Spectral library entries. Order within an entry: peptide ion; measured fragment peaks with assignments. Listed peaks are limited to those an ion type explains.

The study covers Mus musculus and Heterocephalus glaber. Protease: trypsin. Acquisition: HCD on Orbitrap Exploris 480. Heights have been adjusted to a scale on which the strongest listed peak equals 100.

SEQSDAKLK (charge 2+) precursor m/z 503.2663
129.103 43 y1-18
147.113 20 y1
189.087 100 a2
217.082 56 b2
260.199 13 y2
386.223 48 y7-18(2+)
386.714 53 y7-17(2+)
388.293 16 y3
395.230 10 y7(2+)
450.744 14 y8-18(2+)
451.248 14 y8-18(2+) 13C
459.331 32 y4
574.362 21 y5
661.390 99 y6
772.423 68 y7-17
789.450 77 y7
Certainty: near certain, 99%

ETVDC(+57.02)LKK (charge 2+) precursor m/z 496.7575
129.102 31 y1-18
130.087 14 y1-17
133.044 6 Imm-C(cam)
147.113 27 y1
203.104 14 a2
213.088 22 b2-18
215.102 6 int. VD
231.096 7 b2
242.185 8 int. LK
266.152 10 y4-17(2+)
275.209 23 y2
276.064 13 int. DC(+57.02)
312.155 9 b3-18
375.133 14 int. VDC(+57.02)
381.710 12 y6(2+)
388.289 13 y3
389.151 7 int. DC(+57.02)L
427.181 11 b4-18
432.235 9 y7(2+)
487.751 53 precursor-18(2+)
548.322 34 y4
645.338 12 y5-18
663.349 100 y5
762.417 64 y6
863.459 16 y7
Certainty: near certain, 99%